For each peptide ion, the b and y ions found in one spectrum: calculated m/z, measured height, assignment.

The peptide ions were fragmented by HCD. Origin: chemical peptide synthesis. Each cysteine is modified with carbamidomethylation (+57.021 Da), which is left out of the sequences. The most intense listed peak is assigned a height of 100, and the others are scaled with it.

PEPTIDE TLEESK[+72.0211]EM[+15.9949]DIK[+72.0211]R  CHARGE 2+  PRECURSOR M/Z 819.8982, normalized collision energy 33
175.119[70] "y(1)"
215.139[100] "b(2)"
344.182[27] "b(3)"
375.235[45] "y(2)"
473.224[7] "b(4)"
488.319[39] "y(3)"
603.346[35] "y(4)"
750.381[32] "y(5)"
879.424[65] "y(6)"
1079.540[23] "y(7)"
1166.572[57] "y(8)"
1295.615[40] "y(9)"
1424.657[41] "y(10)"

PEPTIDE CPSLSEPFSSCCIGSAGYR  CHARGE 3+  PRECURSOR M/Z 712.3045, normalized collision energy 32
175.119[32] "y(1)"
258.091[12] "b(2)"
338.182[13] "y(2)"
345.123[4] "b(3)"
362.193[5] "y(7)(2+)"
395.204[18] "y(3)"
466.241[10] "y(4)"
522.224[1] "y(9)(2+)"
545.239[3] "b(5)"
553.273[30] "y(5)"
610.294[100] "y(6)"
674.281[54] "b(6)"
723.378[32] "y(7)"
731.316[3] "y(13)(2+)"
771.334[6] "b(7)"
883.409[34] "y(8)"
918.403[17] "b(8)"
1005.435[7] "b(9)"
1043.440[7] "y(9)"
1092.467[1] "b(10)"
1130.472[9] "y(10)"
1217.504[9] "y(11)"
1364.572[1] "y(12)"
1412.528[2] "b(12)"

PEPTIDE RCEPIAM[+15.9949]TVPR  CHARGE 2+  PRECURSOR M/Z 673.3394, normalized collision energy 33
175.119[67] "y(1)"
272.172[80] "y(2)"
371.240[49] "y(3)"
450.752[6] "y(8)(2+)"
472.288[25] "y(4)"
619.323[100] "y(5)"
690.360[9] "y(6)"
900.497[85] "y(8)"
1029.540[14] "y(9)"

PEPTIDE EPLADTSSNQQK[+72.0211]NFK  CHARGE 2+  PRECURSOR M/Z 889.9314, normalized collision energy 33
147.113[26] "y(1)"
227.103[19] "b(2)"
294.181[100] "y(2)"
408.224[32] "y(3)"
608.340[45] "y(4)"
736.399[20] "y(5)"
864.457[14] "y(6)"
978.500[24] "y(7)"
1065.532[42] "y(8)"
1152.564[58] "y(9)"
1253.612[38] "y(10)"
1368.639[55] "y(11)"
1439.676[34] "y(12)"
1552.760[13] "y(13)"

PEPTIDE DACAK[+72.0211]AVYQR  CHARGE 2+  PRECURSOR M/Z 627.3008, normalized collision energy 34
175.119[25] "y(1)"
187.071[14] "b(2)"
303.178[12] "y(2)"
347.102[1] "b(3)"
418.735[3] "y(6)(2+)"
466.241[47] "y(3)"
565.309[39] "y(4)"
636.346[100] "y(5)"
836.462[74] "y(6)"
907.500[77] "y(7)"

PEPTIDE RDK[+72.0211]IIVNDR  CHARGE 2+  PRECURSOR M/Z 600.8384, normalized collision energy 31
175.119[100] "y(1)"
272.135[17] "b(2)"
290.146[2] "y(2)"
293.171[1] "b(4)(2+)"
365.216[6] "y(6)(2+)"
404.189[4] "y(3)"
472.251[7] "b(3)"
503.257[5] "y(4)"
513.783[3] "b(8)(2+)"
585.336[13] "b(4)"
616.341[5] "y(5)"
698.420[14] "b(5)"
729.425[4] "y(6)"
797.488[9] "b(6)"
911.531[4] "b(7)"
929.541[7] "y(7)"
1026.558[35] "b(8)"
1044.568[10] "y(8)"

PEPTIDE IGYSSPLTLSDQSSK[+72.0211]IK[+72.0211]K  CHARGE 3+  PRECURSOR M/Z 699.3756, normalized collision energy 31
147.113[100] "y(1)"
171.113[38] "b(2)"
334.176[34] "b(3)"
347.229[52] "y(2)"
421.208[4] "b(4)"
460.313[24] "y(3)"
508.240[15] "b(5)"
605.293[30] "b(6)"
660.429[15] "y(4)"
689.875[1] "y(11)(2+)"
718.377[6] "b(7)"
746.417[2] "y(12)(2+)"
747.461[34] "y(5)"
794.943[19] "y(13)(2+)"
819.425[13] "b(8)"
834.493[82] "y(6)"
962.552[54] "y(7)"
963.507[14] "y(16)(2+)"
1077.579[28] "y(8)"
1164.611[33] "y(9)"
1277.695[9] "y(10)"
1378.742[14] "y(11)"
1491.826[2] "y(12)"
1749.891[2] "b(16)"

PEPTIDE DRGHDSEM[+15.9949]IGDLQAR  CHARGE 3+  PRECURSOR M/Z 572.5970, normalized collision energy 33
175.119[15] "y(1)"
233.611[4] "b(4)(2+)"
246.156[5] "y(2)"
272.135[2] "b(2)"
291.125[17] "b(5)(2+)"
334.641[24] "b(6)(2+)"
374.215[7] "y(3)"
399.162[50] "b(7)(2+)"
466.216[10] "b(4)"
472.680[67] "b(8)(2+)"
487.299[31] "y(4)"
529.222[2] "b(9)(2+)"
557.733[2] "b(10)(2+)"
581.243[17] "b(5)"
602.326[21] "y(5)"
615.246[3] "b(11)(2+)"
659.347[100] "y(6)"
668.275[5] "b(6)"
772.431[43] "y(7)"
797.317[24] "b(7)"
919.467[6] "y(8)"
944.353[10] "b(8)"
1135.541[2] "y(10)"

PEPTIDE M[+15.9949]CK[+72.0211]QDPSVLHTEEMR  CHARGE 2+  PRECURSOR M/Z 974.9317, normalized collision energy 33
175.119[8] "y(1)"
306.159[12] "y(2)"
435.202[5] "y(3)"
564.245[3] "y(4)"
599.798[7] "y(10)(2+)"
665.292[19] "y(5)"
802.351[20] "y(6)"
821.399[4] "y(13)(2+)"
915.435[23] "y(7)"
1014.504[6] "y(8)"
1101.536[7] "y(9)"
1198.589[100] "y(10)"
1313.615[16] "y(11)"
1441.674[13] "y(12)"
1641.790[5] "y(13)"

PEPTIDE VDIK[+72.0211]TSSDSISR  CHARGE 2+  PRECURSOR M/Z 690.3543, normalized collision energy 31
175.119[13] "y(1)"
215.103[30] "b(2)"
262.151[11] "y(2)"
328.187[13] "b(3)"
375.235[3] "y(3)"
462.267[17] "y(4)"
526.765[12] "y(9)(2+)"
528.303[7] "b(4)"
559.782[3] "b(10)(2+)"
577.294[9] "y(5)"
583.307[10] "y(10)(2+)"
603.298[11] "b(11)(2+)"
629.350[6] "b(5)"
664.326[15] "y(6)"
716.383[1] "b(6)"
751.358[46] "y(7)"
852.406[100] "y(8)"
918.441[1] "b(8)"
1052.522[46] "y(9)"
1118.558[1] "b(10)"
1165.606[9] "y(10)"
1280.633[5] "y(11)"

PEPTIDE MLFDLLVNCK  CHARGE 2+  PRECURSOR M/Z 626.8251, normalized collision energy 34
147.113[23] "y(1)"
245.132[83] "b(2)"
307.143[57] "y(2)"
392.200[6] "b(3)"
421.186[100] "y(3)"
507.227[19] "b(4)"
520.255[80] "y(4)"
633.339[51] "y(5)"
746.423[40] "y(6)"
832.464[14] "b(7)"
861.450[63] "y(7)"
1008.518[90] "y(8)"
1106.537[6] "b(9)"
1121.602[16] "y(9)"

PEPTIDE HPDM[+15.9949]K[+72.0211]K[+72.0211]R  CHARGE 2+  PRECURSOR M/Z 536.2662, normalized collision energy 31
175.119[15] "y(1)"
235.119[85] "b(2)"
350.146[7] "b(3)"
361.697[1] "y(4)(2+)"
375.235[4] "y(2)"
419.210[2] "y(5)(2+)"
467.737[100] "y(6)(2+)"
497.181[1] "b(4)"
575.351[2] "y(3)"
697.297[1] "b(5)"
722.387[17] "y(4)"
837.413[45] "y(5)"
897.413[3] "b(6)"
934.466[73] "y(6)"

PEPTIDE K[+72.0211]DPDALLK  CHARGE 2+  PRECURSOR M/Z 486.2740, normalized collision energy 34
147.113[54] "y(1)"
260.197[25] "y(2)"
316.150[28] "b(2)"
328.703[8] "y(6)(2+)"
373.281[8] "y(3)"
444.318[22] "y(4)"
559.345[11] "y(5)"
599.267[10] "b(5)"
656.398[100] "y(6)"
712.351[9] "b(6)"
771.425[23] "y(7)"